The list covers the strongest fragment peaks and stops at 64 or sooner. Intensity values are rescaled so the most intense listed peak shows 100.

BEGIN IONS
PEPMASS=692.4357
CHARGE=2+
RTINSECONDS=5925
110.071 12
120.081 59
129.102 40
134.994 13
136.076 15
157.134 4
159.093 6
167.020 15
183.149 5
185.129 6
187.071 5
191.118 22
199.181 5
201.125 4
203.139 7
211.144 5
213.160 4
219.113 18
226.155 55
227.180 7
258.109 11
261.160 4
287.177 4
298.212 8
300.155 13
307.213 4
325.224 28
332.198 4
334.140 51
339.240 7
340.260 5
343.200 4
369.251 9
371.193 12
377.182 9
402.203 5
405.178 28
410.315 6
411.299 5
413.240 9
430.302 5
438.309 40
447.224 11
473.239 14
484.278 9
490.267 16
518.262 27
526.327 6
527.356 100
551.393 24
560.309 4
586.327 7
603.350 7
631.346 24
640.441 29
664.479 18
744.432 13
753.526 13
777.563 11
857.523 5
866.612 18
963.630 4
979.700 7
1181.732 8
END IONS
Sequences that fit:
  FADALLIIPKVLA (confidence 0.99)
Monoisotopic mass: 1382.8537 Da; Explained intensity: 72%; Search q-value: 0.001; Measured neutral mass: 1382.857 Da; Stretches of unproven order: F1-A2, K10-V11, L12-A13
Peaks accounted for: [(120.081, "immonium F"), (183.149, "internal IP-CO"), (185.129, "y2-H2O"), (187.071, "internal AD"), (191.118, "a2"), (203.139, "y2"), (211.144, "internal IP"), (213.160, "internal VL"), (219.113, "b2"), (226.155, "internal PK"), (258.109, "internal ADA"), (298.212, "internal ALL"), (300.155, "internal DAL"), (325.224, "internal PKV"), (334.140, "b3"), (339.240, "internal IPK"), (340.260, "internal LLI"), (371.193, "internal ADAL"), (377.182, "a4"), (405.178, "b4"), (411.299, "internal ALLI"), (413.240, "internal DALL"), (430.302, "y4"), (438.309, "internal IPKV"), (490.267, "a5"), (518.262, "b5"), (527.356, "y5"), (603.350, "a6"), (631.346, "b6"), (640.441, "y6"), (744.432, "b7"), (753.526, "y7"), (857.523, "b8"), (866.612, "y8"), (979.700, "y9"), (1181.732, "b11")]

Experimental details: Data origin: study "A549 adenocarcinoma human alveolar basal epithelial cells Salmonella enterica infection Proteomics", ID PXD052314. Organisms in this study: Escherichia coli and Homo sapiens. Recorded for this sample: strain: A549; material: cells. Was there a digestion step? No, the peptides were measured without protease treatment. The peptide ions were fragmented by HCD; the mass spectrometer was Orbitrap Exploris 480.